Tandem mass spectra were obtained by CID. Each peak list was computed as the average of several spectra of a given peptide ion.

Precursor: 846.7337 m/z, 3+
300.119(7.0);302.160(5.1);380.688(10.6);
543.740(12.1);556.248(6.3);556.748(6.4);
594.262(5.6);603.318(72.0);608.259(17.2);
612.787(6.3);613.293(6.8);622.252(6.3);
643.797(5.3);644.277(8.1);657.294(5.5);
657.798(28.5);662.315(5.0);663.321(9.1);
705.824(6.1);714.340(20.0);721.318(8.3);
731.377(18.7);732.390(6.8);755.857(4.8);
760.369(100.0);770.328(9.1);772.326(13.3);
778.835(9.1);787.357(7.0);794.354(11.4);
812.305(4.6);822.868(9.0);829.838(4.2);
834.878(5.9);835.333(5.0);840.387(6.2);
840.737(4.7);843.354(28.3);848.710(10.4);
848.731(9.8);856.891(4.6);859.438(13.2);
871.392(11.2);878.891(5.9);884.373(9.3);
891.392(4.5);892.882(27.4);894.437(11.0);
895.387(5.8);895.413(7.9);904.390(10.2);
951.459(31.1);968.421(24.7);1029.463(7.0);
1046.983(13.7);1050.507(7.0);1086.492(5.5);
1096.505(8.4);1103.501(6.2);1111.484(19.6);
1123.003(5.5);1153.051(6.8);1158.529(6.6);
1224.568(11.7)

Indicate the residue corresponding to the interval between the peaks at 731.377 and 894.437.
The observed gap, 163.060, agrees with the residue mass of tyrosine (Y), 163.063.

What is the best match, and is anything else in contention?
* SHGGAAYQVSAGEVLC[Carbamidomethyl]GYQPLAM[Oxidation]R (0.99)

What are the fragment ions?
603.318: y_5, 302.160: y_5^2, 731.377: y_6, 894.437: y_7, 951.459: y_8, 1111.484: y_9, 556.248: y_9^2, 1224.568: y_10, 612.787: y_10^2, 662.315: y_11^2, 644.277: b_7, 772.326: b_8, 871.392: b_9, 1029.463: b_11, 1086.492: b_12, 543.740: b_12^2, 608.259: b_13^2, 657.798: b_14^2, 714.340: b_15^2, 794.354: b_16^2, 822.868: b_17^2, 904.390: b_18^2, 968.421: b_19^2, 705.824: b_15-NH3^2, 895.387: b_18-H2O^2, 556.748: y_9^2+i, 613.293: y_10^2+i, 732.390: y_6+i

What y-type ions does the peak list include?
y5, y6, y7, y8, y9, y10 and y11.

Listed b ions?
b7, b8, b9, b11, b12, b13, b14, b15, b16, b17, b18 and b19.

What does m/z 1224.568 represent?
The ion at m/z 1224.568 is y_10, corresponding to the last 10 residues (LCGYQPLAMR), charge 1+.